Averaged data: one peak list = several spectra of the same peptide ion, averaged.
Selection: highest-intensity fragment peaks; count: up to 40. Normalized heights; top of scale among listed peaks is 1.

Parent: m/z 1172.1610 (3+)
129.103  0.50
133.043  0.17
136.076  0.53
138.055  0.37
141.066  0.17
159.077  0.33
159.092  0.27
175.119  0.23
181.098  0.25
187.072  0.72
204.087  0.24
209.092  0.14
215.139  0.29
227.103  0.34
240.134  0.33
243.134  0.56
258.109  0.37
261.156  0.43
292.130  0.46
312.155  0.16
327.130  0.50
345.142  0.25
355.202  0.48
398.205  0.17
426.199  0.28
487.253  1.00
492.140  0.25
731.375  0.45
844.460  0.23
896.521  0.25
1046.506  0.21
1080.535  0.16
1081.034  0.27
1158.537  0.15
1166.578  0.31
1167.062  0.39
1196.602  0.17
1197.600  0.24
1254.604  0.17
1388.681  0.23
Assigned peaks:
133.043	immonium C(cam)
159.077	a2
159.092	immonium W
187.072	b2
209.092	int PE-H2O
227.103	int PE
258.109	b3
261.156	y2
327.130	b4-H2O
345.142	b4
355.202	int PEK
426.199	b5-H2O
487.253	y4
492.140	int C(cam)SED
731.375	y6
844.460	y7
What it could be:
- GEASVC(cam)SEDWESGEEFTC(cam)TVAHSDLPFPEKN | good, 90%
Elemental formula: C149H216N38O57S2 | Bond coverage: 7 of 30

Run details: Source species: Escherichia coli. Ion dissociation was performed by HCD.